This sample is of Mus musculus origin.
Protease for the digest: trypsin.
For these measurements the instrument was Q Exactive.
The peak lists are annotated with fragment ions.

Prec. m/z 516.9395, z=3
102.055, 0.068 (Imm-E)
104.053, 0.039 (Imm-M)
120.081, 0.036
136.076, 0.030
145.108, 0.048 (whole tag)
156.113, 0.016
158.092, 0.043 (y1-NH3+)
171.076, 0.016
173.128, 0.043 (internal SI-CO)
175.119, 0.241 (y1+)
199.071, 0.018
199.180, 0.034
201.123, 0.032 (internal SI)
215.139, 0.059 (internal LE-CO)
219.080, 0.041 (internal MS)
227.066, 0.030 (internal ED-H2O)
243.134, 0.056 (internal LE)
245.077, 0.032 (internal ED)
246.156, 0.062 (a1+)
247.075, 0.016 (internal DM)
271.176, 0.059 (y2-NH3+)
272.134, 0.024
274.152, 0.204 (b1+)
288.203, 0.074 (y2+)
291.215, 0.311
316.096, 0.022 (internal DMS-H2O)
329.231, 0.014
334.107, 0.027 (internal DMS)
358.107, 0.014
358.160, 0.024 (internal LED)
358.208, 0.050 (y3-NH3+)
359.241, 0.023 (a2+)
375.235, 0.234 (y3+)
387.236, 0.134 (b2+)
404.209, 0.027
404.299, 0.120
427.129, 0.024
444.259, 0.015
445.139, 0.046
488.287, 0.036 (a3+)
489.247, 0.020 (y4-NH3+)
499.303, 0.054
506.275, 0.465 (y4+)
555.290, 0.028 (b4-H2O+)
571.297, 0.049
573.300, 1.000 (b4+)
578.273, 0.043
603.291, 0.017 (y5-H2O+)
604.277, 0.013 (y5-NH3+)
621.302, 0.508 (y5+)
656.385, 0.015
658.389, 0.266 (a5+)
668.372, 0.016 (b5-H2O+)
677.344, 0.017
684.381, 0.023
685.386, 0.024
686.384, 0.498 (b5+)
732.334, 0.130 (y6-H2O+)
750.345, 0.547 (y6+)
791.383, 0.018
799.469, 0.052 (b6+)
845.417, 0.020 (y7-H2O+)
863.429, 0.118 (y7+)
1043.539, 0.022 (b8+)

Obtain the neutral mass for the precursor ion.
1547.797 Da, calculated as (m/z − 1.00728) × 3.

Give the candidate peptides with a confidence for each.
[iTRAQ4plex]-ELEGLLEDMSIR, probability 98%

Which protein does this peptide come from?
Transport and Golgi organization protein 1 homolog (Mia3, Q8BI84), residues 928 to 939.

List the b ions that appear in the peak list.
b1, b2, b4, b5, b6 and b8.

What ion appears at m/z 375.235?
The ion y3+ accounts for m/z 375.235: the last 3 residues (SIR), charge 1+.